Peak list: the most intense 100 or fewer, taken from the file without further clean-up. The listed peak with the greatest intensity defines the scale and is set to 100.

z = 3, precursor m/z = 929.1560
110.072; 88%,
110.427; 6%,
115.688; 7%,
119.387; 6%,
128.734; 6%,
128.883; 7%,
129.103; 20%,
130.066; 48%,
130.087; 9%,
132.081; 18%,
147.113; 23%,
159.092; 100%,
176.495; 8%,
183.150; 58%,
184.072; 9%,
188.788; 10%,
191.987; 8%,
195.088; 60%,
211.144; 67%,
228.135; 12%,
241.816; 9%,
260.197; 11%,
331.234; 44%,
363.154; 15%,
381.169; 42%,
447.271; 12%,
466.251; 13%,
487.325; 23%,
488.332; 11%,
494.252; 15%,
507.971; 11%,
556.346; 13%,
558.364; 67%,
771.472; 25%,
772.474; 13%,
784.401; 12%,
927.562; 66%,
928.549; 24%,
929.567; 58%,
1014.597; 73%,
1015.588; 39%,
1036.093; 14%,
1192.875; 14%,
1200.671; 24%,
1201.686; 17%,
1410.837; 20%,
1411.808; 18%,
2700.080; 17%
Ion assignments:
  147.113 y(1) +K
  260.197 y(2) +L
  331.234 y(3) +A
  487.325 y(5) +GV
  558.364 y(6) +A
  771.472 y(8) +NV
  1014.597 y(11) +SGV
  1200.671 y(12) +W
  195.088 b(2) +HG
  381.169 b(3) +W
  494.252 b(4) +I
  129.103 y(1)-H2O
  130.087 y(1)-NH3
  363.154 b(3)-H2O
  183.150 internal-PL-CO
  211.144 internal-PL
  228.135 internal-VAG
  110.072 imm(H)
  159.092 imm(W)
  488.332 y(5) isotope
  772.474 y(8) isotope
Assignment: HGWIIGEHGDSSVPLWSGVNVAGVALK (90%)
Elemental formula: C127H193N35O36 | Theoretical neutral mass: 2784.4347 Da | Precursor mass error: +4.1 ppm | Backbone bonds with an ion: 11 of 26 | Species: Homo sapiens | Observed mass: 2784.446 Da | Residues the ladder does not order: H1-G2, I5-L15, S17-V19, N20-V21, G23-V24

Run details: Sampled organism(s): Homo sapiens. The spectra were recorded with HCD fragmentation.